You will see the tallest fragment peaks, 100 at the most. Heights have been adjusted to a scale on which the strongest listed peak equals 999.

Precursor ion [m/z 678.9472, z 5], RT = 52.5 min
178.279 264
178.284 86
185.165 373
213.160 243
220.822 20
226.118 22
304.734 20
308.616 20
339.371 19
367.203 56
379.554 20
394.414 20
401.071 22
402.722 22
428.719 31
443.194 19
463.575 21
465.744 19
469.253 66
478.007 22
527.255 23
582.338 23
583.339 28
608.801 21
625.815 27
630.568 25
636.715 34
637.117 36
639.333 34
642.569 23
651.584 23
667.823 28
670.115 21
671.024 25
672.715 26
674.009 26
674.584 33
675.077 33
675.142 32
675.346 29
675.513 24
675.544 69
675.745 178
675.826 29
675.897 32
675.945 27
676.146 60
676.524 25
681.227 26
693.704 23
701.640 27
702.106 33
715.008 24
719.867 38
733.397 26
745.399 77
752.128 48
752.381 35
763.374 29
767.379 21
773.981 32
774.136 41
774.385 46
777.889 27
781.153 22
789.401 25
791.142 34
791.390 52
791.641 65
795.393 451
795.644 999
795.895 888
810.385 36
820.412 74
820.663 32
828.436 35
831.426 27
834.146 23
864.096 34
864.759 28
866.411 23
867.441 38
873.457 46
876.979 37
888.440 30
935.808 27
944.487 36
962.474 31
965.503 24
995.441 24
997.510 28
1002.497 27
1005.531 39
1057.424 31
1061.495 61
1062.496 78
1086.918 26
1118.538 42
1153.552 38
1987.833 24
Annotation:
mz,ion
469.253,y4
582.338,y5
745.399,y6
873.457,y7
944.487,y8
876.979,y15^2+
1005.531,y17^2+
213.160,b2
428.719,y7-NH3^2+
185.165,a2
675.346,parent-H2O^5+
675.544,parent-NH3^5+
675.745,parent-NH3^5+ iso1
675.945,parent-NH3^5+ iso2
676.146,parent-NH3^5+ iso3
Peptide matches:
- LVSSEADNHESVIEQSLRPQNLAQYIGQHK, probability 90%
Modifications: none; Chemical formula: C145H232N44O50; Calculated monoisotopic mass: 3389.6964 Da; Mass error: +0.9 ppm; Bond coverage: 8 of 29; Source protein: Holliday junction branch migration complex subunit RuvB (ruvB, O32055); Residues: 5-34; Observed mass: 3389.700 Da; Order taken from the database: L1-V2, S3-I13, E14-Q15, S16-L22, G27-K30

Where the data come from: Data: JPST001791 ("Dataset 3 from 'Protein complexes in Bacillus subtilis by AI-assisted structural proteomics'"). Species of origin: Bacillus subtilis subsp. subtilis str. 168. Recorded for this sample: strain: 168; material: cells, soluble proteome; treatment: in-cell crosslinking with DSSO; extract: crosslinked peptides enriched by cation exchange and size exclusion chromatography. The digest was prepared with trypsin. Spectra were acquired on Orbitrap Fusion Lumos.